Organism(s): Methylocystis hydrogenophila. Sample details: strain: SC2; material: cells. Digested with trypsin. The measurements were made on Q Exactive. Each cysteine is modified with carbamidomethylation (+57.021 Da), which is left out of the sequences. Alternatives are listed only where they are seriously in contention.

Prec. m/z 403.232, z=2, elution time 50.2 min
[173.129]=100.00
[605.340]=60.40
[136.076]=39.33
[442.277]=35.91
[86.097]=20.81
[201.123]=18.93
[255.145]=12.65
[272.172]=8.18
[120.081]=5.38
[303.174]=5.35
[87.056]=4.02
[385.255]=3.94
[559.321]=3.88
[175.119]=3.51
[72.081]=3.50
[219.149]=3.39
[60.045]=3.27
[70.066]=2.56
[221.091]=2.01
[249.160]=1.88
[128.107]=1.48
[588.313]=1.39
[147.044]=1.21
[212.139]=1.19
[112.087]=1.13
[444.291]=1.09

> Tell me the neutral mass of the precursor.
Taking the proton mass 1.00728 off the m/z and then multiplying by 2 gives 804.449 Da.

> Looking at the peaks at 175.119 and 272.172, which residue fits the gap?
Taking the difference yields 97.053, in agreement with proline (P), residue mass 97.053.

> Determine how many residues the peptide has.
Number of residues: 7.

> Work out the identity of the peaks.
60.05 a1 | 70.07 immonium P | 86.10 immonium L/I | 112.09 immonium R-NH3 | 136.08 immonium Y | 173.13 a2 | 175.12 y1 | 201.12 b2 | 221.09 internal YG | 255.15 y2-NH3 | 272.17 y2 | 303.17 y5 2+ | 385.26 y3 | 442.28 y4 | 588.31 y5-NH3 | 605.34 y5

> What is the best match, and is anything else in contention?
SLYGLPR
P(correct): 99%

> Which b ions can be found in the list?
b2.

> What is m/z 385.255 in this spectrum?
The ion y3 gives the peak at m/z 385.255; it corresponds to the last 3 residues (LPR), charge 1+.

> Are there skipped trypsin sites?
Zero.